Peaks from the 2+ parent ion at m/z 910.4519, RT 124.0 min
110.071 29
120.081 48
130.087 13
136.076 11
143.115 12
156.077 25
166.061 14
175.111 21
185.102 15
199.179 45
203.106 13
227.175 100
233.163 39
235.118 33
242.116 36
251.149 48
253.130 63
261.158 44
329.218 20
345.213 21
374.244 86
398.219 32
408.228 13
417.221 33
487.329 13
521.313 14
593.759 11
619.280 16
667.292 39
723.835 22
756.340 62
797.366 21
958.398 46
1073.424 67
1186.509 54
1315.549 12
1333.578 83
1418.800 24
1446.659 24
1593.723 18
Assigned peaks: imm. H 110.07 | imm. F 120.08 | a2 199.18 | b2 227.18 | int(LF-CO) 233.16 | int(LF) 261.16 | b3 374.24 | int(FIF) 408.23 | y3 417.22 | b4 487.33 | int(LFIF) 521.31 | y10²⁺ 593.76 | y5 619.28 | y11²⁺ 667.29 | y12²⁺ 723.84 | y6 756.34 | y13²⁺ 797.37 | y8 958.40 | y9 1073.42 | y10 1186.51 | y11 1333.58 | y12 1446.66 | y13 1593.72
Peptide: ILFIFIDSDHSDNQR
Confidence in the match: 99%
Chemical formula: C81H122N22O26; Calculated monoisotopic mass: 1818.8901 Da; Error: -0.4 ppm; Bonds covered: 9 of 14; From protein: Protein disulfide-isomerase (P4HB, P09102); Organism: Gallus gallus

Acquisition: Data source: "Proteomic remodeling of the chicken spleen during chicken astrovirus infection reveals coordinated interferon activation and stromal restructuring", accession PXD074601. The analysed material came from Gallus gallus. Recorded for this sample: strain: specific-pathogen-free White Leghorn; material: spleen; time: 4 days post-infection. The proteins had been digested by trypsin. Note that the instrument was Q Exactive.